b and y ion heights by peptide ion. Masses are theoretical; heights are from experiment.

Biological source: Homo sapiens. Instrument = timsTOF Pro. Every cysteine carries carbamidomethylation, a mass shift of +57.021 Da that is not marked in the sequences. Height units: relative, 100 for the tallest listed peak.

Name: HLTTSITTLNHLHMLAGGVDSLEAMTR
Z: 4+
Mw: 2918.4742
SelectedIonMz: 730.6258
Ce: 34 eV
peakList:
- [1033.020, 100, "y19 2+"]
- [407.207, 86, "y3"]
- [540.278, 79, "b5"]
- [807.403, 73, "y7"]
- [607.287, 73, "y5"]
- [610.325, 63, "b11 2+"]
- [1100.563, 62, "b21 2+"]
- [352.198, 57, "b3"]
- [949.999, 56, "b18 2+"]
- [478.244, 55, "y4"]
- [1206.578, 52, "y12"]
- [1057.047, 50, "b20 2+"]
- [999.533, 48, "b19 2+"]
- [666.867, 46, "b12 2+"]
- [922.430, 46, "y8"]
- [1078.520, 44, "y10"]
- [921.488, 39, "b17 2+"]
- [857.459, 38, "b15 2+"]
- [653.362, 35, "b6"]
- [892.977, 35, "b16 2+"]
- [1135.541, 34, "y11"]
- [720.371, 33, "y6"]
- [1082.584, 29, "b10"]
- [660.335, 19, "y13 2+"]
- [1332.727, 14, "b12"]
- [1450.703, 5, "y14"]

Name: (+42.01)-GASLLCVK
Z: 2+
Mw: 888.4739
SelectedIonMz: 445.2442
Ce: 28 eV
peakList:
- [246.181, 100, "y2"]
- [371.193, 47, "b4"]
- [519.296, 41, "y4"]
- [632.380, 34, "y5"]
- [406.212, 29, "y3"]
- [484.277, 20, "b5"]

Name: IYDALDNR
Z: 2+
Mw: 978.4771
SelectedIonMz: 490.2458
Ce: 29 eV
peakList:
- [588.310, 100, "y5"]
- [517.273, 61, "y4"]
- [392.182, 48, "b3"]
- [703.337, 39, "y6"]
- [289.162, 38, "y2"]
- [576.303, 36, "b5"]
- [866.400, 22, "y7"]

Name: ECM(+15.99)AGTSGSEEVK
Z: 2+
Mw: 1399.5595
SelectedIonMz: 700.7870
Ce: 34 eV
peakList:
- [893.421, 100, "y9"]
- [735.352, 87, "y7"]
- [648.320, 77, "y6"]
- [836.400, 47, "y8"]
- [964.458, 36, "y10"]
- [508.153, 16, "b4"]

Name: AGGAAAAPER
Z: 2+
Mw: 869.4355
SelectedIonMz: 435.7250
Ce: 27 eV
peakList:
- [401.214, 100, "y3"]
- [543.289, 88, "y5"]
- [472.251, 81, "y4"]
- [399.199, 75, "b6"]
- [614.326, 70, "y6"]
- [257.124, 65, "b4"]
- [799.406, 44, "y9"]

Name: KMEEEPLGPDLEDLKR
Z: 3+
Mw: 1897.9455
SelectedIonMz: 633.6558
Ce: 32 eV
peakList:
- [387.229, 100, "y6 2+"]
- [521.780, 90, "y9 2+"]
- [885.933, 84, "y15 2+"]
- [416.298, 61, "y3"]
- [531.325, 61, "y4"]
- [493.269, 57, "y8 2+"]
- [647.271, 57, "b5"]
- [660.367, 57, "y5"]
- [1126.509, 51, "b10"]
- [1252.690, 49, "y11"]
- [888.479, 47, "y7"]
- [857.407, 46, "b7"]
- [620.300, 46, "b11 2+"]
- [1042.553, 46, "y9"]
- [744.323, 43, "b6"]
- [820.412, 43, "y14 2+"]
- [914.429, 40, "b8"]
- [1239.593, 40, "b11"]
- [389.185, 40, "b3"]
- [773.452, 34, "y6"]
- [985.531, 30, "y8"]
- [518.228, 23, "b4"]

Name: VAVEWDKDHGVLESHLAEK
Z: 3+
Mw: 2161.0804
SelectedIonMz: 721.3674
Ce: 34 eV
peakList:
- [739.867, 100, "b13 2+"]
- [541.796, 91, "y10 2+"]
- [789.400, 85, "y14 2+"]
- [946.961, 82, "y16 2+"]
- [731.886, 81, "y13 2+"]
- [610.325, 78, "y11 2+"]
- [399.224, 74, "b4"]
- [943.452, 70, "b8"]
- [684.367, 69, "y6"]
- [1008.495, 68, "b18 2+"]
- [882.439, 64, "y15 2+"]
- [926.494, 60, "y8"]
- [347.193, 57, "y3"]
- [1080.511, 50, "b9"]
- [1082.584, 45, "y10"]
- [569.270, 41, "b10 2+"]
- [996.495, 40, "y17 2+"]
- [700.330, 37, "b6"]
- [1219.643, 33, "y11"]
- [270.181, 22, "b3"]

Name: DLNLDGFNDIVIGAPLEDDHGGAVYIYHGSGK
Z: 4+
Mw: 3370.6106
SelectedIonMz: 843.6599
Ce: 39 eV
peakList:
- [343.161, 100, "b3"]
- [648.310, 85, "y6"]
- [993.471, 60, "y19 2+"]
- [485.247, 56, "y5"]
- [1021.982, 52, "y20 2+"]
- [1023.526, 48, "y9"]
- [775.362, 46, "b7"]
- [957.953, 46, "y18 2+"]
- [889.405, 42, "b8"]
- [1117.516, 39, "b10"]
- [1078.524, 39, "y21 2+"]
- [924.457, 36, "y8"]
- [761.394, 35, "y7"]
- [1128.058, 30, "y22 2+"]
- [1004.432, 27, "b9"]

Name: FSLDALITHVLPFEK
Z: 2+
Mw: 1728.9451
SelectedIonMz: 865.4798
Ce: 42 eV
peakList:
- [1083.620, 100, "y9"]
- [1210.683, 98, "b11"]
- [276.155, 86, "y2"]
- [647.340, 84, "b6"]
- [633.361, 82, "y5"]
- [1267.741, 63, "y11"]
- [1196.704, 62, "y10"]
- [1454.804, 56, "b13"]
- [534.256, 52, "b5"]
- [861.472, 50, "b8"]
- [423.224, 50, "y3"]
- [970.536, 49, "y8"]
- [520.277, 48, "y4"]
- [1097.599, 43, "b10"]
- [732.429, 42, "y6"]
- [463.219, 40, "b4"]
- [869.488, 40, "y7"]
- [998.531, 40, "b9"]
- [1495.852, 39, "y13"]
- [760.424, 34, "b7"]
- [1382.768, 7, "y12"]

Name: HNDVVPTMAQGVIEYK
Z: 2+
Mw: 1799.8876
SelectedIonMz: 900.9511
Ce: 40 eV
peakList:
- [367.136, 100, "b3"]
- [708.393, 99, "y6"]
- [466.204, 92, "b4"]
- [763.373, 80, "b7"]
- [565.273, 78, "b5"]
- [439.219, 63, "y3"]
- [1150.531, 54, "b11"]
- [836.451, 44, "y7"]
- [1236.629, 43, "y11"]
- [1249.599, 29, "b12"]
- [1093.510, 26, "b10"]
- [1335.698, 15, "y12"]

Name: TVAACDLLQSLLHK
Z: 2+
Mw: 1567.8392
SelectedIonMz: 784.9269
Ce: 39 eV
peakList:
- [503.228, 100, "b5"]
- [951.599, 98, "y8"]
- [343.198, 94, "b4"]
- [510.340, 89, "y4"]
- [597.372, 87, "y5"]
- [272.160, 85, "b3"]
- [725.430, 83, "y6"]
- [1422.741, 79, "b13"]
- [838.515, 76, "y7"]
- [397.256, 62, "y3"]
- [972.482, 59, "b9"]
- [1066.625, 56, "y9"]
- [844.423, 46, "b8"]
- [731.339, 42, "b7"]
- [1226.656, 39, "y10"]
- [1368.730, 35, "y12"]
- [1297.693, 31, "y11"]

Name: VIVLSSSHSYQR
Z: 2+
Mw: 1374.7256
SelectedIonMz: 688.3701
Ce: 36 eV
peakList:
- [777.364, 100, "y6"]
- [312.228, 86, "b3"]
- [553.273, 73, "y4"]
- [213.160, 68, "b2"]
- [951.428, 53, "y8"]
- [864.396, 49, "y7"]
- [512.344, 48, "b5"]
- [1064.512, 44, "y9"]
- [1163.580, 33, "y10"]

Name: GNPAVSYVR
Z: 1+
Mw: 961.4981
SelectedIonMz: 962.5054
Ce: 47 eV
peakList:
- [437.251, 100, "y3"]
- [788.394, 82, "b8"]
- [524.283, 79, "y4"]
- [439.230, 77, "b5"]
- [791.441, 71, "y7"]